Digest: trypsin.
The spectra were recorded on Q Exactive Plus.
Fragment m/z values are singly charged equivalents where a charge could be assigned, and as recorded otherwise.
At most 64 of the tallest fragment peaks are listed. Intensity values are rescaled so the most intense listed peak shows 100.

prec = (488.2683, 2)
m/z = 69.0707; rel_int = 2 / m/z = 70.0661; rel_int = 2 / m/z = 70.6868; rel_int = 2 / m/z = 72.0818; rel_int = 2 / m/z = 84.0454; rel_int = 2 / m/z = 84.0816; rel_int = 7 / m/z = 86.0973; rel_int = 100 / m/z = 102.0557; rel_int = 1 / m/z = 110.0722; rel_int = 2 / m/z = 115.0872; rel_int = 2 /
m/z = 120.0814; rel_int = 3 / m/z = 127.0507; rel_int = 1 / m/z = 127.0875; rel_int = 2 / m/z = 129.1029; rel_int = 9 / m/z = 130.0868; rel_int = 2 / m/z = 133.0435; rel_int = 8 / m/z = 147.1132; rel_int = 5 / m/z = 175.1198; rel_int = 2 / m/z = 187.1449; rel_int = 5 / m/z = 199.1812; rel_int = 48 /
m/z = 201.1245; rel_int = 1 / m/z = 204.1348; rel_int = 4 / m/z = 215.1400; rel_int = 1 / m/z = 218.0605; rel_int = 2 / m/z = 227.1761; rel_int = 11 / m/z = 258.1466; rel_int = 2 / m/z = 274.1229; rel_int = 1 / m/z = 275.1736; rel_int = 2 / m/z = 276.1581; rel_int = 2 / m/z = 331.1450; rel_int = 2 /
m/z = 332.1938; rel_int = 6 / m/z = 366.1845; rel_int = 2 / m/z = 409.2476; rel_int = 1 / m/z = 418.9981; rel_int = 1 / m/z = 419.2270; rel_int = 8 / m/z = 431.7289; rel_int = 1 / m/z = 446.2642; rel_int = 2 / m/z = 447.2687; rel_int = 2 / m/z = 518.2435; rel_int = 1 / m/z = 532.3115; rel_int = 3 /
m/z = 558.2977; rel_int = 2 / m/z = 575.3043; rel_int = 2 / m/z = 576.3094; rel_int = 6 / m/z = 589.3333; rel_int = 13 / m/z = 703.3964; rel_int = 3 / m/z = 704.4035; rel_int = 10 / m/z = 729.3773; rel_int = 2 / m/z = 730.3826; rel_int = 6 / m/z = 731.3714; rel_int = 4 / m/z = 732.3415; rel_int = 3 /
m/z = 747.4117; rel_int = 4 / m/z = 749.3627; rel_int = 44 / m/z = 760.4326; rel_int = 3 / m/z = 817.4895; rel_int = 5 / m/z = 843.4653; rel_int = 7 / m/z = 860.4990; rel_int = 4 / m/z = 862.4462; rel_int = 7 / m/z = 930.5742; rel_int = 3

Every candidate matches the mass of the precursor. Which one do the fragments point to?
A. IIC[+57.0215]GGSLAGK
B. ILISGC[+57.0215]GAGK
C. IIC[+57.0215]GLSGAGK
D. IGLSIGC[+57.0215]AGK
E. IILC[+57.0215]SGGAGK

Answer C: IIC[+57.0215]GLSGAGK.

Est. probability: 0.99
Peak annotations: 147.1132 y1 | 204.1348 y2 | 275.1736 y3 | 332.1938 y4 | 419.2270 y5 | 532.3115 y6 | 589.3333 y7 | 749.3627 y8 | 862.4462 y9 | 431.7289 y9^2 | 227.1761 b2 | 129.1029 y1-H2O | 130.0868 y1-NH3 | 258.1466 y3-NH3 | 732.3415 y8-NH3 | 366.1845 y8-H2O^2 | 199.1812 a2 | 201.1245 int LS | 218.0605 int C[+57.0215]G | 274.1229 int IC[+57.0215] | 331.1450 int IC[+57.0215]G | 84.0816 K-NH3 immonium | 86.0973 L/I immonium | 133.0435 C(cam) immonium